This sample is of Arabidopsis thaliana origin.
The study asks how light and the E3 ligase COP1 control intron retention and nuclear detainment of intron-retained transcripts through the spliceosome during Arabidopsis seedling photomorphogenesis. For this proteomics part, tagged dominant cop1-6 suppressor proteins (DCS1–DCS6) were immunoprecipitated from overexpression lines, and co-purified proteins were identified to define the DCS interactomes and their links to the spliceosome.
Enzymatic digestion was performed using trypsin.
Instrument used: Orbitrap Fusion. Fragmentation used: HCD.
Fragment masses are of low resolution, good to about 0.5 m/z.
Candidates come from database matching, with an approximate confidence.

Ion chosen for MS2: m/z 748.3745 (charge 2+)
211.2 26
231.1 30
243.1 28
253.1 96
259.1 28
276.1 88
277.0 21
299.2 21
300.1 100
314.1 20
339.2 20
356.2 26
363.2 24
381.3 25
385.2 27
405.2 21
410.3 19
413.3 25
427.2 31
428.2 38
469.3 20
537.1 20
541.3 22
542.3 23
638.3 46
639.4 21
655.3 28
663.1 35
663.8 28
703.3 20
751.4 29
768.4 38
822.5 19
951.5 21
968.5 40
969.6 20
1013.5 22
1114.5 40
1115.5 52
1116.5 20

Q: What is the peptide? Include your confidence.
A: GEILQNLAEFQFS [very strong]

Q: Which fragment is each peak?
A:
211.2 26 ?
231.1 30 ?
243.1 28 ?
253.1 96 y2
259.1 28 ?
276.1 88 ?
277.0 21 ?
299.2 21 ?
300.1 100 b3
314.1 20 ?
339.2 20 ?
356.2 26 ?
363.2 24 y3-H2O
381.3 25 y3
385.2 27 a4
405.2 21 ?
410.3 19 ?
413.3 25 b4
427.2 31 ?
428.2 38 ?
469.3 20 ?
537.1 20 ?
541.3 22 b5
542.3 23 ?
638.3 46 b6-NH3
639.4 21 b6-NH3 isotope
655.3 28 b6
663.1 35 ?
663.8 28 ?
703.3 20 ?
751.4 29 b7-NH3
768.4 38 b7
822.5 19 b8-NH3
951.5 21 b9-NH3
968.5 40 b9
969.6 20 b9 isotope
1013.5 22 ?
1114.5 40 ?
1115.5 52 b10
1116.5 20 b10 isotope

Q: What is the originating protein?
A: ATP synthase subunit gamma, mitochondrial (ATPC, Q96250), residues 247 to 259; the same sequence is also encoded elsewhere (other genes: 2).